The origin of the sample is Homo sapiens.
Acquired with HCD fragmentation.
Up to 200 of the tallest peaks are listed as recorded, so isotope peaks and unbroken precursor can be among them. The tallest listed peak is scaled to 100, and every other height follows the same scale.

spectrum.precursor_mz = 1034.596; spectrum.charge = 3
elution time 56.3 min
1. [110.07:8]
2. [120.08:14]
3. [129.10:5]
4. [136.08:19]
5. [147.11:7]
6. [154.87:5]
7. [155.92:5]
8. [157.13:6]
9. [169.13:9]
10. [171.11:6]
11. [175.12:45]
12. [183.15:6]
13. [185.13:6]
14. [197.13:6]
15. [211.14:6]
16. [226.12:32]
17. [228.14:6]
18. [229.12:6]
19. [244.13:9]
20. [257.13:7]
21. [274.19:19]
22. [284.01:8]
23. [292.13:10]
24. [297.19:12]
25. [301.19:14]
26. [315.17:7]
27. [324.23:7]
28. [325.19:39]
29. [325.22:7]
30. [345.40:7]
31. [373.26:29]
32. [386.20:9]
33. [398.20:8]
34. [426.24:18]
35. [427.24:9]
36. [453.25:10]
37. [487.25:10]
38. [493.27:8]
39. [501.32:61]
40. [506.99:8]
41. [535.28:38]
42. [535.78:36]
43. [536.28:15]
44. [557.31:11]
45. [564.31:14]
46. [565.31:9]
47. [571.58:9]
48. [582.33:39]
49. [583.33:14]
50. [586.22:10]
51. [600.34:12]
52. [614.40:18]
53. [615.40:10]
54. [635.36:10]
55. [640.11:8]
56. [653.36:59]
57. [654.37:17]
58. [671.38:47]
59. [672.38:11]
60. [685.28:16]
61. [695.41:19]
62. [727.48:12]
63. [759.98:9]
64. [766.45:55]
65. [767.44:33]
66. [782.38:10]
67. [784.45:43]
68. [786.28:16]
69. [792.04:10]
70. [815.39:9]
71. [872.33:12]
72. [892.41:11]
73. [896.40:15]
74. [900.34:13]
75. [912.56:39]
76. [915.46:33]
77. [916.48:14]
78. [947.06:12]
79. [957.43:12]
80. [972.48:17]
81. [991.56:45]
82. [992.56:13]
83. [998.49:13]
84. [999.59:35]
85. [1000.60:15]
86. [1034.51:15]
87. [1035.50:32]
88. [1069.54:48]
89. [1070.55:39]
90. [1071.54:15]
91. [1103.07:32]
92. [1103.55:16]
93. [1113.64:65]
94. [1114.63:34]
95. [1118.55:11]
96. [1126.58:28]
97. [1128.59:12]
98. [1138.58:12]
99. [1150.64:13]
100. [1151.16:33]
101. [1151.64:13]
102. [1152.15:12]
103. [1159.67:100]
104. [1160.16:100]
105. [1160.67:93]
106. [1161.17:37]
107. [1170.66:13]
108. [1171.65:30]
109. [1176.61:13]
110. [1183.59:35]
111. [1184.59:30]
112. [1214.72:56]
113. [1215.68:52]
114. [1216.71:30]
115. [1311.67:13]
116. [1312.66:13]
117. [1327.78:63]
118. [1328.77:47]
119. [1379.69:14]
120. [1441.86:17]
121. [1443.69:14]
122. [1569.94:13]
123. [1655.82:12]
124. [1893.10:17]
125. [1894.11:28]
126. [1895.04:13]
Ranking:
1. AATAATLALPAGVTPVQQILTNSGQLLQVVR (secure)
Formula: C137H237N39O42; Calculated monoisotopic mass: 3100.7608 Da; Taxon: Homo sapiens
Assignments: y1 175.12, y2 274.19, y3 373.26, y4 501.32, y5 614.40, y6 727.48, y8 912.56, y9 999.59, y10 1113.64, y12 1327.78, y17 1893.10, y17(2+) 947.06, y22(2+) 1159.67, b3 244.13, b4 315.17, b5 386.20, b6 487.25, b7 600.34, b8 671.38, b9 784.45, y22-NH3(2+) 1151.16, b3-H2O 226.12, b7-H2O 582.33, b8-H2O 653.36, b9-H2O 766.45, b12-H2O 991.56, LA-CO internal 157.13, PV-CO internal 169.13, LP-CO internal 183.15, LA internal 185.13, PV internal 197.13, LP internal 211.14, VQ internal 228.14, QQ internal 257.13, PVQ internal 325.19, TPVQ internal 426.24, PVQQ internal 453.25, TPVQ internal 13C 427.24, b7-H2O 13C 583.33, y5 13C 615.40, b8-H2O 13C 654.37, b8 13C 672.38, b12-H2O 13C 992.56, y9 13C 1000.60, y22(2+) 13C 1160.16, y22(2+) 13C2 1160.67, y22(2+) 13C3 1161.17, y17 13C 1894.11